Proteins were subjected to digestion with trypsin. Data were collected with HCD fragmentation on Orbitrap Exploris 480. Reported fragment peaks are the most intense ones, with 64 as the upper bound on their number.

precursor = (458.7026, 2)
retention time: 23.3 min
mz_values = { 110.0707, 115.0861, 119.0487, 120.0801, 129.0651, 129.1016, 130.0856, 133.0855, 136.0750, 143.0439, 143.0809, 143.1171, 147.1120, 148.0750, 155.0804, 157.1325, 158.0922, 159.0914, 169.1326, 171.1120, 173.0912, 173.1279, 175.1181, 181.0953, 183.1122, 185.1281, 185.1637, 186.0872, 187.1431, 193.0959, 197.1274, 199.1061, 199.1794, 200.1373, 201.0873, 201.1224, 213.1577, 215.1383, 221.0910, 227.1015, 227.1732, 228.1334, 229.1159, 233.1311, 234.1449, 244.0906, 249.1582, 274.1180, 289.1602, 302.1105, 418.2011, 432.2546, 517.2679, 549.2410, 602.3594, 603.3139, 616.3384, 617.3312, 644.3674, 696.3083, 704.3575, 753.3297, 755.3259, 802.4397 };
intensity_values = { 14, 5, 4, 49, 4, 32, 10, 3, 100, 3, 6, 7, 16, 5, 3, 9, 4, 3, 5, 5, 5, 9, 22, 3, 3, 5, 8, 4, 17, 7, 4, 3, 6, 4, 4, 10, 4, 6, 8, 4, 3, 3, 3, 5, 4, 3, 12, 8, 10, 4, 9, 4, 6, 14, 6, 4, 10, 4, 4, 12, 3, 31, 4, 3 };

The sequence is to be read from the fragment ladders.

Charge 2+ and m/z 458.7026 put the neutral mass of the precursor at 915.391 Da.

y ladder, starting at 19.018 for water plus a proton, read from the C-terminus:
y1 175.1181: +156.1003 = R
y2 289.1602: +114.0421 = N
y3 418.2011: +129.0409 = E
y4 549.2410: +131.0399 = M
y5 696.3083: +147.0673 = F
y6 753.3297: +57.0214 = G
Taking the last y ion from MH+ leaves 163.07 = Y

Sequence matched: YGFMENR (theoretical mass 915.391 Da).

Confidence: 0.99
Fragment matches:
175.1181,y1 +R
289.1602,y2 +N
418.2011,y3 +E
549.2410,y4 +M
696.3083,y5 +F
753.3297,y6 +G
221.0910,b2 +YG
158.0922,y1-NH3
193.0959,a2
244.0906,internal EN
120.0801,imm. F
136.0750,imm. Y